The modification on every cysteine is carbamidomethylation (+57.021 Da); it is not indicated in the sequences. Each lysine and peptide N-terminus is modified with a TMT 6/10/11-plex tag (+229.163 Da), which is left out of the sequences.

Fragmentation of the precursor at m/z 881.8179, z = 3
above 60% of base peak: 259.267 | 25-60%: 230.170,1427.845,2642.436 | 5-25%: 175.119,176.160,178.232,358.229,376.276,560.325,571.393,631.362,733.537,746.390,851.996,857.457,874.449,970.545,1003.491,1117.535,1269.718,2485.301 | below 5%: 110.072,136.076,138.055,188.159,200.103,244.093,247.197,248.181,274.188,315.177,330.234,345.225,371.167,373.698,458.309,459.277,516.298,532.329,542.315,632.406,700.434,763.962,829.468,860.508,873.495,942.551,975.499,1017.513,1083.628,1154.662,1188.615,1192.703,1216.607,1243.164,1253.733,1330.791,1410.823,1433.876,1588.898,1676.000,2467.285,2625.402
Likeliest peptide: QTTADQENVPSGKEEIIAVR
Certainty: confident
Modifications: only the fixed ones; Precursor mass error: +1.4 ppm; Intensity explained: 45%; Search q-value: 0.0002; Organism: Bacillus subtilis; Residues whose order the peaks leave open: S11-E14
Fragment assignments:
ion	m/z
y1	175.12
y2	274.19
y3	345.23
y4	458.31
y5	571.39
y6	700.43
y10	1330.79
y11	1427.85
y12++	763.96
b1	358.23
b2	459.28
b3	560.33
b4	631.36
b5	746.39
b6	874.45
b7	1003.49
b8	1117.54
b9	1216.61
y11-NH3	1410.82
b3-H2O	542.32
a1	330.23
a3	532.33
a7	975.50
a9	1188.62
PSGKEE internal	857.46
tag ion	230.17

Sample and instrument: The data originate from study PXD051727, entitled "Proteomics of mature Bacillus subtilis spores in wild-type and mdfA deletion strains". The sample was prepared from Bacillus subtilis PY79. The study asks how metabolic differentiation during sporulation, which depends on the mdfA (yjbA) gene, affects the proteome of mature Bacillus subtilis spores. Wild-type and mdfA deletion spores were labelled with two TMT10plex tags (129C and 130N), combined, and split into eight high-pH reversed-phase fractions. Spores lysed in 8 M urea, reduced with TCEP, alkylated with chloroacetamide, digested with LysC and trypsin, C18 desalted, TMT10plex labelled, high-pH reversed-phase fractionated into 8 fractions; nano-UPLC C18 with Orbitrap Fusion Lumos HCD data-dependent acquisition. Recorded for this sample: strain: PY79; material: mature spores; extract: high pH reversed-phase peptide fraction; fraction: 2. Protein digestion was performed with trypsin.